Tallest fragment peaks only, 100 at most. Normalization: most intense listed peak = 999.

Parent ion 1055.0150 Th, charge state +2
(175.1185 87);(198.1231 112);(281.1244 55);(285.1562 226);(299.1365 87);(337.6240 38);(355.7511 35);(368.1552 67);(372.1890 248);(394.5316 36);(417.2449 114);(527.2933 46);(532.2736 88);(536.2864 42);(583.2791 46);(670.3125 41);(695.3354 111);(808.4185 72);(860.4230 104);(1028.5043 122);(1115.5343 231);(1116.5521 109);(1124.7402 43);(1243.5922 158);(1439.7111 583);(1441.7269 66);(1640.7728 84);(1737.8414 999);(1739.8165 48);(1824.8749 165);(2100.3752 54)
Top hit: (cam)-INSPGGSPVQSGYIYDEIR
Estimated confidence: likely
Precursor neutral mass: 2108.015 Da
Annotated peaks: y(1) 175.1185 | y(3) 417.2449 | y(4) 532.2736 | y(5) 695.3354 | y(6) 808.4185 | y(8) 1028.5043 | y(9) 1115.5343 | y(10) 1243.5922 | y(12) 1439.7111 | y(16) 1737.8414 | y(17) 1824.8749 | b(2) 285.1562 | b(3) 372.1890 | b(6) 583.2791 | b(7) 670.3125 | y(16)-H2O(2+) 860.4230 | NSP-H2O internal 281.1244 | NSP internal 299.1365

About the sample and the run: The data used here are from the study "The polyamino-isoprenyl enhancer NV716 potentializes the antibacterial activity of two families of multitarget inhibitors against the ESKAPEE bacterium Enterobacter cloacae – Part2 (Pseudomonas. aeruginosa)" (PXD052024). Source organism: Pseudomonas aeruginosa BWHPSA046. The sample: strain: PAO1; material: total cell lysate; extract: streptavidin enrichment of desthiobiotin-clicked proteins. Digestion of the proteins employed trypsin. The instrument was Q Exactive Plus. The peak lists were processed by MaxQuant, which moves fragments of known charge to their 1+ m/z.